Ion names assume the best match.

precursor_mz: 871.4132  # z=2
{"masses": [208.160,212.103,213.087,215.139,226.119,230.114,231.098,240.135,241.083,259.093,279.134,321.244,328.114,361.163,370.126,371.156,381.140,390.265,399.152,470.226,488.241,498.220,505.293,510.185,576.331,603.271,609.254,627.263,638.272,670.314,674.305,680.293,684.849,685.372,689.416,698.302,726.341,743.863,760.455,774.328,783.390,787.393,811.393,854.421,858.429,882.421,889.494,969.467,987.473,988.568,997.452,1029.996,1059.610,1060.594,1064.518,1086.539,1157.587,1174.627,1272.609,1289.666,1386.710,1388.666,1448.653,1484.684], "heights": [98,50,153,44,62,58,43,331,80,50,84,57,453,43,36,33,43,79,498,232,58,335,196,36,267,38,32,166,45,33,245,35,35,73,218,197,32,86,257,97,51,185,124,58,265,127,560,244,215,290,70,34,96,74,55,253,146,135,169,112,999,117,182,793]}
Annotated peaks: y2 (208.160) | y3 (321.244) | y4 (488.241) | y5 (603.271) | y6 (674.305) | y7 (787.393) | y8 (858.429) | y9 (987.473) | y10 (1086.539) | y11 (1157.587) | y12 (1272.609) | y14 (1484.684) | b5 (470.226) | y4-H3PO4 (390.265) | y5-H3PO4 (505.293) | y6-H3PO4 (576.331) | y7-H3PO4 (689.416) | y8-H3PO4 (760.455) | y9-H3PO4 (889.494) | y9-H2O (969.467) | y10-H3PO4 (988.568) | y11-H3PO4 (1059.610) | y12-H3PO4 (1174.627) | y13-H3PO4 (1289.666) | y14-H3PO4 (1386.710) | b3-H2O (240.135) | PD internal (213.087) | PDD internal (328.114) | PDDA internal (399.152) | PDDAV internal (498.220) | PDDAVE internal (627.263)
Proposed sequence: GTVPDDAVEALADS(ph)LGK(+4)
Confidence: confident, 99%
Molecular formula: C70H113[2H]4N18O31P; Calculated mass: 1740.8121 Da; Precursor mass error: -0.1 ppm; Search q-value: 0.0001; Protein: Calpastatin (CAST, P20810); Protein positions: 427-443; Species: Homo sapiens

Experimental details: The sample originates from Homo sapiens. Digested with trypsin. Mass spectrometer used: Q Exactive HF-X. Peaks come from MaxQuant's processed lists, in which most multiply charged fragments are given as 1+.